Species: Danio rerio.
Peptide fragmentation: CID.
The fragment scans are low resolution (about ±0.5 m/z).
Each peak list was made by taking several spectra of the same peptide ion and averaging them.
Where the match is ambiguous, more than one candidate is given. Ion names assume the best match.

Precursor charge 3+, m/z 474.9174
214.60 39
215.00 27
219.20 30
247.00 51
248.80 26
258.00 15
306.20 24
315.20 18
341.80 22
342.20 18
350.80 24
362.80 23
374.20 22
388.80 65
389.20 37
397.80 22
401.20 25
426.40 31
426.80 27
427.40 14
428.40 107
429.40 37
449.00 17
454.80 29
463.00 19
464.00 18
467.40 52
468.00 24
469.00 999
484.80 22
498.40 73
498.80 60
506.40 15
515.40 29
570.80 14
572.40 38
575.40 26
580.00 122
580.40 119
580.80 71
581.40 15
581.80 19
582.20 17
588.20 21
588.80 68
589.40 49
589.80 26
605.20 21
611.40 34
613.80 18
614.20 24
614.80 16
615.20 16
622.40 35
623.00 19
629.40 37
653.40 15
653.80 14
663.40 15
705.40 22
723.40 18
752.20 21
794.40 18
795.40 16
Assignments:
| m/z | ion |
|---|---|
| 428.40 | y4+ |
| 572.40 | y6+ +GS |
| 629.40 | y7+ +G |
| 350.80 | y8++ +A |
| 622.40 | b5+ |
| 397.80 | b7++ +TA |
| 454.80 | b9++ +GG |
| 580.00 | y12-H2O++ |
| 705.40 | b6-H2O+ |
| 219.20 | a2+ |
| 469.00 | p-H2O+++ |
| 429.40 | y4+ M+1 |
Candidates, best first:
#1 VFFDLTAGGSPVGR (0.99)
Modified residues: none
Molecular formula: C65H99N17O19
Explained intensity: 50%
Backbone bonds with an ion: 6 of 13